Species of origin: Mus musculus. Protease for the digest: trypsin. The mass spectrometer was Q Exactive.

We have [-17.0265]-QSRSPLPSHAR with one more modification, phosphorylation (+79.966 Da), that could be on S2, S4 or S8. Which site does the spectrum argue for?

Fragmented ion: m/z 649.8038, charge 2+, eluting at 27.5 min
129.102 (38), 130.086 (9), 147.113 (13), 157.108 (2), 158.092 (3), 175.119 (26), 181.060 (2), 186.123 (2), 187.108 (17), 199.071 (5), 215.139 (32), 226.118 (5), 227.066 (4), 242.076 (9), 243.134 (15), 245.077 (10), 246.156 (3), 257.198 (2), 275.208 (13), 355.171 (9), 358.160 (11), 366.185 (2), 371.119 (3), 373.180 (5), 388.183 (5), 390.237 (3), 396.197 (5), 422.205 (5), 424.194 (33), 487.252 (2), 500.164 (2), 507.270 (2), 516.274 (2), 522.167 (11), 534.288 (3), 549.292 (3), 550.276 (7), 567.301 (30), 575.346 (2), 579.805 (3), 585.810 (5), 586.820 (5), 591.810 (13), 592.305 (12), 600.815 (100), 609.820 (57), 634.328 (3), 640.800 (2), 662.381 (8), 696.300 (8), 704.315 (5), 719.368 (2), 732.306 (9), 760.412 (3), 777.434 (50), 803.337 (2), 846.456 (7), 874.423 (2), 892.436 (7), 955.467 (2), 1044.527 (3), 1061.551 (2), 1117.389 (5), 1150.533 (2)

It sits on S4: [-17.0265]-QSRS[+79.9663]PLPSHAR. The evidence from b2 at 199.071 and b3 at 355.171 fits S4 and not S2. Modification at S4 explains b4 at 522.167, y5 at 567.301 and y7 at 777.434; modification at S8 does not.

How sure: confident
Annotated peaks: y1 175.119 | y2 246.156 | y5 567.301 | y7 777.434 | b2 199.071 | b3 355.171 | b4 522.167 | b6 732.306 | y1-H2O 157.108 | y1-NH3 158.092 | y3-NH3 366.185 | y5-H2O 549.292 | y5-NH3 550.276 | y6-H2O 662.381 | y7-NH3 760.412 | y8-H3PO4 846.456 | b2-H2O 181.060 | b4-H3PO4 424.194 | b6-H3PO4 634.328 | b9-H3PO4 955.467 | a6 704.315 | parent-H3PO4++ 600.815 | parent-H2O++ 640.800